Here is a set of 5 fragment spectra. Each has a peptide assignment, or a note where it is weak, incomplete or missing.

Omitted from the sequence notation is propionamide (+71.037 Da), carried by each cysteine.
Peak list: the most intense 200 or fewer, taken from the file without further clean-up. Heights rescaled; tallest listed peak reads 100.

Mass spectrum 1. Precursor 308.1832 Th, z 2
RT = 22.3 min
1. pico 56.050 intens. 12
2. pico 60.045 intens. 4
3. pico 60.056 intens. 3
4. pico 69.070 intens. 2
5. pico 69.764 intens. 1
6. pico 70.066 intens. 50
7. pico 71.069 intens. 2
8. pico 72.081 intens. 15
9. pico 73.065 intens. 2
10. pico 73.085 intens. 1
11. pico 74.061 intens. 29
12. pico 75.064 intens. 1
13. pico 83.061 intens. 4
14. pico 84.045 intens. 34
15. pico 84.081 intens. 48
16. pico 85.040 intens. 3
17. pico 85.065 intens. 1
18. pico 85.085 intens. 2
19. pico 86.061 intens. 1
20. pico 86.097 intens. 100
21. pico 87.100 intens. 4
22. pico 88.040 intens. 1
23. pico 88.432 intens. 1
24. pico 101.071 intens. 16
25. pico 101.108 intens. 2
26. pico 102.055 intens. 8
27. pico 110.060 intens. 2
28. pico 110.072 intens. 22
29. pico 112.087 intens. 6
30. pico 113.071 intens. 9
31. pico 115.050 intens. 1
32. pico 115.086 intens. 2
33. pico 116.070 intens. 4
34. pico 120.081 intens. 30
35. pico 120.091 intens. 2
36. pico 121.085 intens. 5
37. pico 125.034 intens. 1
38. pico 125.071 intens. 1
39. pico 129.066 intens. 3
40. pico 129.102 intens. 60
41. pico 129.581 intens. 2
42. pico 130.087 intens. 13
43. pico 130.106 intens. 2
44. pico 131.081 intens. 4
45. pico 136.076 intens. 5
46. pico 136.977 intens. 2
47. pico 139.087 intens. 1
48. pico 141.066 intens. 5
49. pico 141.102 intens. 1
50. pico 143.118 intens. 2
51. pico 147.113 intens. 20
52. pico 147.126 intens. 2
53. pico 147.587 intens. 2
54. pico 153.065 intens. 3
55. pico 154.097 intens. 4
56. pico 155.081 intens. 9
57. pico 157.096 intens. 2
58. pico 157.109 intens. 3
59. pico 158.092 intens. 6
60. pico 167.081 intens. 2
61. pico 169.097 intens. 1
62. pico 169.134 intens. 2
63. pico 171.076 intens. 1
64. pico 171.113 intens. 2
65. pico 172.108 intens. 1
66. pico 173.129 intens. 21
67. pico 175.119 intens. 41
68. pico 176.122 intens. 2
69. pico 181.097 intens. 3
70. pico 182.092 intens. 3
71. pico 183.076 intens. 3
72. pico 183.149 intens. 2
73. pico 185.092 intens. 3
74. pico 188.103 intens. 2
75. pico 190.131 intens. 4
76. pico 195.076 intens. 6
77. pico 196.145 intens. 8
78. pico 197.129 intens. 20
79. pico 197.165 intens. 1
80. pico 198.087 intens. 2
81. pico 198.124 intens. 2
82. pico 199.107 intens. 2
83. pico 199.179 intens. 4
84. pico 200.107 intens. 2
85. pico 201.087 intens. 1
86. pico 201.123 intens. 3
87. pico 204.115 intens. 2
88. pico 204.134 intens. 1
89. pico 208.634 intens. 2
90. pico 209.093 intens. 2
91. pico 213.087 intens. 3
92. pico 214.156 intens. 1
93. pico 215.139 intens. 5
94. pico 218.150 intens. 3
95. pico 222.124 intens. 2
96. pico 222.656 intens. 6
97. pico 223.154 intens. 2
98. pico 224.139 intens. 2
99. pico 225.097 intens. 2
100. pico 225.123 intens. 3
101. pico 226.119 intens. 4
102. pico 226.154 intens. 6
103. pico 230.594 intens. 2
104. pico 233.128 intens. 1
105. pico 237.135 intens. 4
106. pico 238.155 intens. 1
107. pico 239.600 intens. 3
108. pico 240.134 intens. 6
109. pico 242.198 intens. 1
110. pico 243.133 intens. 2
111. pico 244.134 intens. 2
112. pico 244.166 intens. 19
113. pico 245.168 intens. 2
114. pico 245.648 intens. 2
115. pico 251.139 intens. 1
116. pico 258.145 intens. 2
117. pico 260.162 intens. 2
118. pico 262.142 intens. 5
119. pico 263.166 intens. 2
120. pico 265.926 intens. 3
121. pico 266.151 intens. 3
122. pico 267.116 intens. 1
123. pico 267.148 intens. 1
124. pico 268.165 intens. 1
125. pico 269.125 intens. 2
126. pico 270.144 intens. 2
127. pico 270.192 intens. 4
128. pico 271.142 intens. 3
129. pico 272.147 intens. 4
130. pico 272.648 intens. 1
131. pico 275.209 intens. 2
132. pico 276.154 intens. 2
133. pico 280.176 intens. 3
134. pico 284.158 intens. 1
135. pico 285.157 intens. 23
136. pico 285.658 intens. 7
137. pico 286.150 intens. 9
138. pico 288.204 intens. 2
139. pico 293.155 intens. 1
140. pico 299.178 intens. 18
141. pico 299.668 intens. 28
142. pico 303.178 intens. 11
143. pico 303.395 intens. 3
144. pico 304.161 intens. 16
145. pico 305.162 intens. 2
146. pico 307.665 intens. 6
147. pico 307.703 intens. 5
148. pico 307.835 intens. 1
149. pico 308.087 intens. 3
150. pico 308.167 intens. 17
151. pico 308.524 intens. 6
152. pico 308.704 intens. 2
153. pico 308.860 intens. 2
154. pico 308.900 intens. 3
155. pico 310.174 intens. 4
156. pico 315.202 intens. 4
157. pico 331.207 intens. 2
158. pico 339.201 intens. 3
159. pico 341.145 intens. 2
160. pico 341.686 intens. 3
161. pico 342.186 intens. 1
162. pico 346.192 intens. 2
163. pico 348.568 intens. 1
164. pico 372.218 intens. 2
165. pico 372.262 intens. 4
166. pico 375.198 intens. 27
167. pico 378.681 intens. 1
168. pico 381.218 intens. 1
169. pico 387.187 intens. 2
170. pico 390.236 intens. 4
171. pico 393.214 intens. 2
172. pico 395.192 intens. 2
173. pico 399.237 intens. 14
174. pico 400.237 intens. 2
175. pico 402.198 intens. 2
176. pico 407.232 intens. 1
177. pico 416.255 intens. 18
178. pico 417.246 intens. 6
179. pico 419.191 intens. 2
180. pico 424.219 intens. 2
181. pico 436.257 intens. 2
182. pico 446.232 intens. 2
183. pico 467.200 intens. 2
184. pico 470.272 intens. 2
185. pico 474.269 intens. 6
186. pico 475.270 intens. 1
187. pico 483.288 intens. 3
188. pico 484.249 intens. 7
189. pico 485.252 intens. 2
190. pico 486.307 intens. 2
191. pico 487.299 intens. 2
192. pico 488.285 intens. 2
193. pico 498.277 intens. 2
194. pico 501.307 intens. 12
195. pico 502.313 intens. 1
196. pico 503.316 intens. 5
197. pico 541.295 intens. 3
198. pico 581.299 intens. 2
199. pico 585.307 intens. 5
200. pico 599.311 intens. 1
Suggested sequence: unknown

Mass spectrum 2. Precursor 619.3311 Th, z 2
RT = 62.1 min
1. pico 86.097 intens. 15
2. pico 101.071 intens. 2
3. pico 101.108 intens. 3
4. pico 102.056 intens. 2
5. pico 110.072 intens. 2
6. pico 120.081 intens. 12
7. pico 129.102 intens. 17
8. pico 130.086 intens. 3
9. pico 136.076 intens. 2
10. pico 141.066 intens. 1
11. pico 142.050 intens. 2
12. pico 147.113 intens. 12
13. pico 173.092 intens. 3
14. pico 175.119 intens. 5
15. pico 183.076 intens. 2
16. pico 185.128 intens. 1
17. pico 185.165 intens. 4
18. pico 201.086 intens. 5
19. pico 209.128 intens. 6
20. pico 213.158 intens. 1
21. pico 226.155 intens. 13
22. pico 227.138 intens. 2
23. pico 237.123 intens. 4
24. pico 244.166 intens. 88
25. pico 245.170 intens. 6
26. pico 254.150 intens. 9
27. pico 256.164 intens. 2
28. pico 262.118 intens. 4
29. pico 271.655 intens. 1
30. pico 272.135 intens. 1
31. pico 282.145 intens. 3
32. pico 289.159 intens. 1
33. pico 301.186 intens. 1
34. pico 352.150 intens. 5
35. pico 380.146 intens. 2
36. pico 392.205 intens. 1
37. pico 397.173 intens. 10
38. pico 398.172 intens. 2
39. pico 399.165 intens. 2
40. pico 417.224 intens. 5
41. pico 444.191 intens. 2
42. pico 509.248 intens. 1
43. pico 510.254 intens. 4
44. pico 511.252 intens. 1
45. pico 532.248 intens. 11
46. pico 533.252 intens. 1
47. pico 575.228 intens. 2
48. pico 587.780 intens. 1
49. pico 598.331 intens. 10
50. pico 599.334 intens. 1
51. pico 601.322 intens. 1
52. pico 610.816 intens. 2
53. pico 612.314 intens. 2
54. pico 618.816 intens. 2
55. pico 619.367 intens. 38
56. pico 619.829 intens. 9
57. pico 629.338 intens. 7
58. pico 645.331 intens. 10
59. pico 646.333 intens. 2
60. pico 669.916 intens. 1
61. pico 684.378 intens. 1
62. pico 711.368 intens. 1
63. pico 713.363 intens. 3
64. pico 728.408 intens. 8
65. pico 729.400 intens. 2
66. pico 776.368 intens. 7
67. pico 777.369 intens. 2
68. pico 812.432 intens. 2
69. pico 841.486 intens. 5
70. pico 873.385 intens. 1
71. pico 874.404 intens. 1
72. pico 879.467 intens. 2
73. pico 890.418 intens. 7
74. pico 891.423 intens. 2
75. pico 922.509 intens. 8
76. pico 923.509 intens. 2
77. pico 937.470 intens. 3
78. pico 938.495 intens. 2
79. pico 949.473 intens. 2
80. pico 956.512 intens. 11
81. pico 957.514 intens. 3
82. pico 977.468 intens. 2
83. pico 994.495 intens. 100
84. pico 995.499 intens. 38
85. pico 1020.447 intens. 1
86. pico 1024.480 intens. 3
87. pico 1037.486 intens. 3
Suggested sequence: no reliable match

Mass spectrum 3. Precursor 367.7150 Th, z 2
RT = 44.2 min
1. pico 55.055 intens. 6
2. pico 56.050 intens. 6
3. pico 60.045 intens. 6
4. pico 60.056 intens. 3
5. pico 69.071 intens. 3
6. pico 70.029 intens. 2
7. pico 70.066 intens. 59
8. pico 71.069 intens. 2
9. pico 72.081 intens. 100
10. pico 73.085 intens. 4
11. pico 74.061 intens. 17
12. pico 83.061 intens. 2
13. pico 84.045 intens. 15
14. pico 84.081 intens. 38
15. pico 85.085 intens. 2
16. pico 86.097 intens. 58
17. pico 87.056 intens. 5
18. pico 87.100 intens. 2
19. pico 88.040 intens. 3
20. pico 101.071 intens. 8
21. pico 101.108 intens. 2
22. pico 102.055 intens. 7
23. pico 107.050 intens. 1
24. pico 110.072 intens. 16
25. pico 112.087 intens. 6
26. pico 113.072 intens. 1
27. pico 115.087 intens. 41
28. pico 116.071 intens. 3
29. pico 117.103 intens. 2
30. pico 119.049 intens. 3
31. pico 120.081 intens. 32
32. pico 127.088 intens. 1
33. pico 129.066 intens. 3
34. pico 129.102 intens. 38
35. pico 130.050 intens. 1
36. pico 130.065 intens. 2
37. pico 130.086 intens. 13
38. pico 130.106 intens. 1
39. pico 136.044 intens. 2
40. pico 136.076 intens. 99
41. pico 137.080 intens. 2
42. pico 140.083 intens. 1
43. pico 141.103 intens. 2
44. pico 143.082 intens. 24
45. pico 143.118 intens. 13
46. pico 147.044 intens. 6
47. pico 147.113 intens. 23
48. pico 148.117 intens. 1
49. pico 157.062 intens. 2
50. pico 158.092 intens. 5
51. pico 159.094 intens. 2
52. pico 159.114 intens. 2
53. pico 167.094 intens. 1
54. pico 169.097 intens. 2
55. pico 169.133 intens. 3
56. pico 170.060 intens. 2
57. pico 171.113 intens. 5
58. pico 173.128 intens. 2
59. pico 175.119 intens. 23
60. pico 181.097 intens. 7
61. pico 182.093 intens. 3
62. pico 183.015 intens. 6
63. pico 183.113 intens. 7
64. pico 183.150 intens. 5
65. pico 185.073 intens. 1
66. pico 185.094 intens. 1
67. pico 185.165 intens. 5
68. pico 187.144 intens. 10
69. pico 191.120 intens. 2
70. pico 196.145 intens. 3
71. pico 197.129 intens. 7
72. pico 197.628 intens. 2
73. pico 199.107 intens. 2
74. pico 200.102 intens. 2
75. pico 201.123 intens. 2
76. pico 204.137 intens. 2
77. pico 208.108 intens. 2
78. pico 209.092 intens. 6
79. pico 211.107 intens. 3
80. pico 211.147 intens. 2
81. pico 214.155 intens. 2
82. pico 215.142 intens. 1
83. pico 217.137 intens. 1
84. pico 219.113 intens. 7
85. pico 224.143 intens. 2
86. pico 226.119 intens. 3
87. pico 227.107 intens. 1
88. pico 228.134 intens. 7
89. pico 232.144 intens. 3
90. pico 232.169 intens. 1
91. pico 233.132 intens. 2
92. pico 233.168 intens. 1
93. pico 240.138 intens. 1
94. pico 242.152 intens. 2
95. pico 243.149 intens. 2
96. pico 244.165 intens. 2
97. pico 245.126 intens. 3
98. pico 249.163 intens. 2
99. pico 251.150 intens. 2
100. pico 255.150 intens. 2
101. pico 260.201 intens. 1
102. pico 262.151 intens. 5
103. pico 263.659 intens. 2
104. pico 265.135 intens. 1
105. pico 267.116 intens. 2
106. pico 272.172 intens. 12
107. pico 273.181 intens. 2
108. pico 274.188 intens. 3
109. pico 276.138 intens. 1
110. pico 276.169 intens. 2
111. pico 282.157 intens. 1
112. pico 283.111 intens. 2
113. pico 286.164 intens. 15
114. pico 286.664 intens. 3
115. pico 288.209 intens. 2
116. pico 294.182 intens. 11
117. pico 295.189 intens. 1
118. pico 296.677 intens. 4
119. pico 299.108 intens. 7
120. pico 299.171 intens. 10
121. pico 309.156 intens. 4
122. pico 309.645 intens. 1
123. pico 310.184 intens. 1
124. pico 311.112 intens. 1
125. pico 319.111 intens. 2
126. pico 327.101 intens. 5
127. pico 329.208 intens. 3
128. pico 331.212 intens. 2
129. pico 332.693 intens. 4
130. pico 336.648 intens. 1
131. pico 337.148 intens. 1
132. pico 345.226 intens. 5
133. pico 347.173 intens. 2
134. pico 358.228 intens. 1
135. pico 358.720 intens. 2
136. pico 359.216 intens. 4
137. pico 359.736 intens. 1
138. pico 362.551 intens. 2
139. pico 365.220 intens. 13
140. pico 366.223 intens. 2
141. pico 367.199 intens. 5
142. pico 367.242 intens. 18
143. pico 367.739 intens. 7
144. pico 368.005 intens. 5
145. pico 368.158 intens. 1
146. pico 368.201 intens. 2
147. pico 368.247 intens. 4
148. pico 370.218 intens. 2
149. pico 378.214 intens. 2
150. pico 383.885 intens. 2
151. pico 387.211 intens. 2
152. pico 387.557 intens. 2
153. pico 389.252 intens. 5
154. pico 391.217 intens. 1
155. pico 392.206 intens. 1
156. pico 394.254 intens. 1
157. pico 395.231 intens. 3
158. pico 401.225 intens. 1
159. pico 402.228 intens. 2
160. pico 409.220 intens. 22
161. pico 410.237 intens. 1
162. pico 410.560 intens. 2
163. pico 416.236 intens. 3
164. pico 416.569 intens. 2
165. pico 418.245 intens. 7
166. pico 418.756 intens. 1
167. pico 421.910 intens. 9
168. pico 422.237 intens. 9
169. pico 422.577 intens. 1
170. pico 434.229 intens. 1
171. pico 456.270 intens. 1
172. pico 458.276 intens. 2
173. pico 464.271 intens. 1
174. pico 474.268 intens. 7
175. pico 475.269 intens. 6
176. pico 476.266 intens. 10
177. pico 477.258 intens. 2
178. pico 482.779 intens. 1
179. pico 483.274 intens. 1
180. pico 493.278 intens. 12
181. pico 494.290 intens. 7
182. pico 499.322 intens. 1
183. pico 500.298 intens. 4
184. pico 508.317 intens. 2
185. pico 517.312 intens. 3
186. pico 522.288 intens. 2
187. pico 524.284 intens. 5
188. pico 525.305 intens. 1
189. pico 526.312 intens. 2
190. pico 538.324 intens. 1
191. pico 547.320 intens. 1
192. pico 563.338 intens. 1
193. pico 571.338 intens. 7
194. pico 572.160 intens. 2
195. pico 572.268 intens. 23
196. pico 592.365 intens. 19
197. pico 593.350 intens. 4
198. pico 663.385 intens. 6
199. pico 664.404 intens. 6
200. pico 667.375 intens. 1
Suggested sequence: AAVQAFK
Probability correct: 0.90
Modified residues: none
Annotated peaks: 72.08 = immonium V; 73.09 = immonium V 13C; 84.05 = immonium Q-NH3; 84.08 = immonium K-NH3; 85.09 = immonium K-NH3 13C; 101.07 = immonium Q; 101.11 = immonium K; 115.09 = a_2; 120.08 = immonium F; 129.10 = y_1-H2O; 130.09 = y_1-NH3; 143.08 = b_2; 147.11 = y_1; 148.12 = y_1 13C; 214.16 = a_3; 224.14 = b_3-H2O; 242.15 = b_3; 294.18 = y_2; 296.68 = y_5 2+; 299.17 = internal AVQ; 347.17 = internal QAF; 365.22 = y_3; 366.22 = y_3 13C; 475.27 = y_4-H2O; 493.28 = y_4; 663.39 = y_6

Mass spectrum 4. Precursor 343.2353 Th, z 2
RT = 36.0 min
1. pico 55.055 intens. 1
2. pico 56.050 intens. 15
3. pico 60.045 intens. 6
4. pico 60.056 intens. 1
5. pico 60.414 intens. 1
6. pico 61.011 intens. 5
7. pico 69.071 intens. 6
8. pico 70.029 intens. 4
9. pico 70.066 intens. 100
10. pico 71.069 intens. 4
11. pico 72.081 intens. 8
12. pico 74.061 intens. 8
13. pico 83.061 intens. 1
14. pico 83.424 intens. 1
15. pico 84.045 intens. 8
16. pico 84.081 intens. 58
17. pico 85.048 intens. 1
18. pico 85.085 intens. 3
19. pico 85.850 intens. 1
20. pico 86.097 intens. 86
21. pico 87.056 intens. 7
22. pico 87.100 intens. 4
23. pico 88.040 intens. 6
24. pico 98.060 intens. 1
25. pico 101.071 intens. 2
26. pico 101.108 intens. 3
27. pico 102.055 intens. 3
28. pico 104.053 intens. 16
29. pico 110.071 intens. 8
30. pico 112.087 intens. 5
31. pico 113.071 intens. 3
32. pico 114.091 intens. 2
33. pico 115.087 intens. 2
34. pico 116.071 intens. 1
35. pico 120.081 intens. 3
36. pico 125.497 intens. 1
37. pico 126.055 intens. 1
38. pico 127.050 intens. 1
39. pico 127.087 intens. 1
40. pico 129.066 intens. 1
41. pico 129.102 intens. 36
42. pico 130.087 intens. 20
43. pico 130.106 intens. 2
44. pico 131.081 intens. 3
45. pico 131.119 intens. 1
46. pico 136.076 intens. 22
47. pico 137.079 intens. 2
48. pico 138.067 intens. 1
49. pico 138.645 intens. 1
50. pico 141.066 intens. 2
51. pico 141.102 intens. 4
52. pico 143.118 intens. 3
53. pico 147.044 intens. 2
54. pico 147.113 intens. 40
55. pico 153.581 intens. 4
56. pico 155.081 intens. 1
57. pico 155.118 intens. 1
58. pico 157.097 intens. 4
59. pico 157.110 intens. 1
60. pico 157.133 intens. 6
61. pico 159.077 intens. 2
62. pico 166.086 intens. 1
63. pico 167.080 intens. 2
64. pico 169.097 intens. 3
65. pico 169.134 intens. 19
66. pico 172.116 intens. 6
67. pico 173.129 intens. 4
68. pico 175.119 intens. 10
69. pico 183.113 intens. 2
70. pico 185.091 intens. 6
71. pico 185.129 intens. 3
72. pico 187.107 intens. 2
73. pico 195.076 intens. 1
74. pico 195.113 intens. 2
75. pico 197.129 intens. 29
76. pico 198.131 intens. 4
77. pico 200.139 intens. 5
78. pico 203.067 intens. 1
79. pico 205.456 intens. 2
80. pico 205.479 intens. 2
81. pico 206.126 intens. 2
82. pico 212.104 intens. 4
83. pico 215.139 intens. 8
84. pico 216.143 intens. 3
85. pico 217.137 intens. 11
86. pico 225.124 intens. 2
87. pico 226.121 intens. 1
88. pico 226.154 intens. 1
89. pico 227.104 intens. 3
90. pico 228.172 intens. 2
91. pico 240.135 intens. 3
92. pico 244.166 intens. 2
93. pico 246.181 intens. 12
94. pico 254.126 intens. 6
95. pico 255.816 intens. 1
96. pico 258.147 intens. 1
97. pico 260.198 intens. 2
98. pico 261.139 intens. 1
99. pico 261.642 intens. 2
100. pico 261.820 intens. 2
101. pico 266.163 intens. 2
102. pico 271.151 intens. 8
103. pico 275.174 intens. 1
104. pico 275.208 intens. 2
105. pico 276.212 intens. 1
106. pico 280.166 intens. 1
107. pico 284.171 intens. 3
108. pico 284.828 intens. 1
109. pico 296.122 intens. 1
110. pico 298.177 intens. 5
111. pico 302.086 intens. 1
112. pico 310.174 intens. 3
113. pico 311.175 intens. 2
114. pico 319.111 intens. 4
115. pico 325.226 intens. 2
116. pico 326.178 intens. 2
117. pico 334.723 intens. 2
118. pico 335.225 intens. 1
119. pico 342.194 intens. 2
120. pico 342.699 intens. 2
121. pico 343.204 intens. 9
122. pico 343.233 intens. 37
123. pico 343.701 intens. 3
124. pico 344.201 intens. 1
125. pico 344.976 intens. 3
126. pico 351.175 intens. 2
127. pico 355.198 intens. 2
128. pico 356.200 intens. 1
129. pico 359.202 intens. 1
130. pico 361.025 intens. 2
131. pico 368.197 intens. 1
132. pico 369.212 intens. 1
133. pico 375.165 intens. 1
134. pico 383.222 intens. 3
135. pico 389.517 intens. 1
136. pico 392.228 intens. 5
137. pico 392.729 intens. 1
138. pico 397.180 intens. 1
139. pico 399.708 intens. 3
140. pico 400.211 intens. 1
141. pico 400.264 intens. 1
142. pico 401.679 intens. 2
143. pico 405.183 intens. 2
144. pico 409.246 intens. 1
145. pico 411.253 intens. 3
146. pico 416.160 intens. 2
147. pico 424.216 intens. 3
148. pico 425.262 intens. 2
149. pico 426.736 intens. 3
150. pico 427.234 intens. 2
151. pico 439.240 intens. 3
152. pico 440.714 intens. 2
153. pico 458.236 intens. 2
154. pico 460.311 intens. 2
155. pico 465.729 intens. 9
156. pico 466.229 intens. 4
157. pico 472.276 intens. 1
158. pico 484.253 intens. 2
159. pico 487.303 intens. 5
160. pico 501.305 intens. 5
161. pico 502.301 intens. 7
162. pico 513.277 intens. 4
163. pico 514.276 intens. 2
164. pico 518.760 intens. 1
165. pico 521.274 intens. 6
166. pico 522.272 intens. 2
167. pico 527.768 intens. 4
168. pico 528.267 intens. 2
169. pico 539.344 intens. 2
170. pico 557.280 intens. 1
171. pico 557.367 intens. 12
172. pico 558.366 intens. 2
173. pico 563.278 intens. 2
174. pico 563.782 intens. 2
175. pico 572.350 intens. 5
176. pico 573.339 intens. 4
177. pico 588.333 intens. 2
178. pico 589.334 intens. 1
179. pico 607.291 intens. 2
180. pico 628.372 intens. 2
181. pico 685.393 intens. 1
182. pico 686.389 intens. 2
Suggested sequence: none found

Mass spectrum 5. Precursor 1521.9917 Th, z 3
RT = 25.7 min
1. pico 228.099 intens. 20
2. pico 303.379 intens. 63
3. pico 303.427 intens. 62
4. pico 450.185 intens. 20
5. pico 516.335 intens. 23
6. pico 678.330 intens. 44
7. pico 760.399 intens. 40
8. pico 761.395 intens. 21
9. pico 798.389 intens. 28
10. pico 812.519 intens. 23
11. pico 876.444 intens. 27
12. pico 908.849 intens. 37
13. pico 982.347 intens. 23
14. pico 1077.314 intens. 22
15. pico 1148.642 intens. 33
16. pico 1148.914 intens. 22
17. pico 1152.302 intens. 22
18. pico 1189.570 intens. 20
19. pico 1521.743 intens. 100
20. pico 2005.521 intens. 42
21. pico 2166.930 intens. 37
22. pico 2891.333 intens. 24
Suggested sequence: unidentified

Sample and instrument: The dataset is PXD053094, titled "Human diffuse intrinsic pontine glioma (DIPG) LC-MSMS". The analysed material came from Homo sapiens. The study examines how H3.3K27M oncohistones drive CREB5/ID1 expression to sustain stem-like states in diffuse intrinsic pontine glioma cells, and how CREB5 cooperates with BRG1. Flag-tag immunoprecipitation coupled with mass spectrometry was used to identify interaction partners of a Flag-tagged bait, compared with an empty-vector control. Protein digestion was performed with trypsin. Fragmentation: HCD; instrument: Q Exactive HF.